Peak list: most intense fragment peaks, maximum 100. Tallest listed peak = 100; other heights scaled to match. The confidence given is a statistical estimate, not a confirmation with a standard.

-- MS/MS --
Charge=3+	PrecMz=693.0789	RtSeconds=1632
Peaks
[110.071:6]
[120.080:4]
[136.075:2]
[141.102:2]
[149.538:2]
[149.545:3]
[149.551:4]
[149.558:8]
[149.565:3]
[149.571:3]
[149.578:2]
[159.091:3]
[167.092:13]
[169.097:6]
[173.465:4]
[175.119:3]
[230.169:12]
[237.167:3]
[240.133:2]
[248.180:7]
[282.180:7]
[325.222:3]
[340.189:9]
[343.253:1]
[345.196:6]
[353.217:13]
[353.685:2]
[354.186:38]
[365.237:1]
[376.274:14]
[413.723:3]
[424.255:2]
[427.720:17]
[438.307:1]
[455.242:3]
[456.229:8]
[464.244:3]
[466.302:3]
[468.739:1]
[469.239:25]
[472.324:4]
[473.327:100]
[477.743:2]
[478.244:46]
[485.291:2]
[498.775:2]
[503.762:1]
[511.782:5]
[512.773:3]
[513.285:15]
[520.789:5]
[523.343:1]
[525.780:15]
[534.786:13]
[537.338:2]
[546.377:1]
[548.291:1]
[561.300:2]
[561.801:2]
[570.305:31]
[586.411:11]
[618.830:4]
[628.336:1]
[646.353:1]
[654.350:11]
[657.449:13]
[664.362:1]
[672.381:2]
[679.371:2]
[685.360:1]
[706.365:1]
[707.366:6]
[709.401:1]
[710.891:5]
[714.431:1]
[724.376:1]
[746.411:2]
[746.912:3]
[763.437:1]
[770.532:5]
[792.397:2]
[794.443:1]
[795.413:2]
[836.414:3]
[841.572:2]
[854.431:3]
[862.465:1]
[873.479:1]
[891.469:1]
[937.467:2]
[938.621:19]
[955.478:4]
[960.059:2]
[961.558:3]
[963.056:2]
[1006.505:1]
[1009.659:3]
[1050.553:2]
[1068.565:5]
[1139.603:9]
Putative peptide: (tmt)-DPAH(cam)FTIAPALAIPK(tmt) [very likely, 90%]
Molecular formula: C92[13C]8H159N21[15N]2O24
Calculated monoisotopic mass: 2076.2137 Da
Precursor mass error: +0.5 ppm
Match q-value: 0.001
Organism: Chaetomium thermophilum
Neutral mass: 2076.215 Da
Order not fixed by the main ion series: P2-A3
Annotated peaks: 110.071 [immonium H], 120.080 [immonium F], 141.102 [int. PA-CO], 169.097 [int. PA], 230.169 [tag ion], 237.167 [y2 2+], 240.133 [int. APA], 282.180 [int. IAP], 345.196 [b1], 353.217 [int. IAPA], 354.186 [b4 2+], 376.274 [y1], 427.720 [b5 2+], 466.302 [int. PALAI], 469.239 [b6-H2O 2+], 473.327 [y2], 478.244 [b6 2+], 485.291 [a3], 513.285 [b3], 525.780 [b7-H2O 2+], 534.786 [b7 2+], 561.300 [b8-H2O 2+], 561.801 [b8-H2O 2+ isotope], 570.305 [b8 2+], 586.411 [y3], 618.830 [b9 2+], 654.350 [b10 2+], 657.449 [y4], 679.371 [a4], 707.366 [b4], 710.891 [b11 2+], 724.376 [int. PAH(cam)FTI], 746.411 [b12 2+], 746.912 [b12 2+ isotope], 770.532 [y5], 841.572 [y6], 854.431 [b5], 937.467 [b6-H2O], 938.621 [y7], 955.478 [b6], 1009.659 [y8], 1050.553 [b7-H2O], 1068.565 [b7], 1139.603 [b8]

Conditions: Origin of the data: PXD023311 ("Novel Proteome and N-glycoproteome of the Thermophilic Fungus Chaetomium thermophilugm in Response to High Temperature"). Material from Thermochaetoides thermophila was analysed. Conditions of this sample: strain: CGMCC 3.17990; material: mycelium; medium: CCM medium; time: 3 days growth; temperature: 30, 50 and 55 °C mixed in one TMT set; fraction: 18. Digestion enzyme: trypsin. Acquisition details: instrument Q Exactive Plus, fragmentation HCD.